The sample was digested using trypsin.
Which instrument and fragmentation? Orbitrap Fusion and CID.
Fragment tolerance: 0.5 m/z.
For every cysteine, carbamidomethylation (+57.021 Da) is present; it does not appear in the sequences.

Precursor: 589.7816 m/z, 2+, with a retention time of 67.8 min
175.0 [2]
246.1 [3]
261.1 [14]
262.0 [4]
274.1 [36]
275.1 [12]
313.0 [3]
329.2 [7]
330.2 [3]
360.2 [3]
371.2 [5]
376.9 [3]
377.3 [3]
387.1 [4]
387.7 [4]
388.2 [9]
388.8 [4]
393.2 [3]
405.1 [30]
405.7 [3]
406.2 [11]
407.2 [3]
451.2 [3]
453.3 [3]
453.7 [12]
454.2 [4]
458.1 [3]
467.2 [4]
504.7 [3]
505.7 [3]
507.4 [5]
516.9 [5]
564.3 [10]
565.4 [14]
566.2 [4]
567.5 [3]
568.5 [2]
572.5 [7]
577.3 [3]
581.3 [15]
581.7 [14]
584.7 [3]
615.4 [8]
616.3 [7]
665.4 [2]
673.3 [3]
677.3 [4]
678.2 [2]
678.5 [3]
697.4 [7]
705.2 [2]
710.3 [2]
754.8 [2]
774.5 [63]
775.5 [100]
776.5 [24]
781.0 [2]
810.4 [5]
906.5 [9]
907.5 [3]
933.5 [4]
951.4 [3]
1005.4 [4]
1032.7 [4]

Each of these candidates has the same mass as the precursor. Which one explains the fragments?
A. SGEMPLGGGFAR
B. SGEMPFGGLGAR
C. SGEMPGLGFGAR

The answer is A. Matching the b and y ions to the spectrum gives 13 for A, 9 for B and 10 for C.

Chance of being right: 99%
Explained peaks: {"b3": 274.1, "a4": 377.3, "b4-H2O": 387.1, "y8(2+) or b4-NH3": 388.2, "y3": 393.2, "b4": 405.1, "y9(2+)": 453.7, "y5": 507.4, "y6": 564.3, "p-NH3(2+)": 581.7, "b6": 615.4, "y7": 677.3, "y7 13C": 678.2, "y8": 774.5, "b10": 933.5}